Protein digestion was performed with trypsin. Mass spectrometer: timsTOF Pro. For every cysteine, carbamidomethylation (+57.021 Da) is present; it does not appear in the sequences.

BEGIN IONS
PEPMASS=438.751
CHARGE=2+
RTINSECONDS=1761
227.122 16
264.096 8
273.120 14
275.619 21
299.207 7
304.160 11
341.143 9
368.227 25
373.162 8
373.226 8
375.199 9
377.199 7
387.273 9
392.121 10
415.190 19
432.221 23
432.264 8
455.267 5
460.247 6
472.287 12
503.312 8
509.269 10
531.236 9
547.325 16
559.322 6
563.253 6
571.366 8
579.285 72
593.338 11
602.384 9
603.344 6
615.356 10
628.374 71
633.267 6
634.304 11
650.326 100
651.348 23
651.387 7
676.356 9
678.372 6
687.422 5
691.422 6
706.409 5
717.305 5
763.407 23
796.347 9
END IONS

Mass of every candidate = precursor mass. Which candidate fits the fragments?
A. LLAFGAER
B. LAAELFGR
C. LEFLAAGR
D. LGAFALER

A fits best. Matched b and y ions: 6 for A, 1 for B, 1 for C and 3 for D.

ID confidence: 99%
Assignments: 304.160 y2, 375.199 y3, 432.221 y4, 579.285 y5, 650.326 y6, 763.407 y7, 415.190 y4-NH3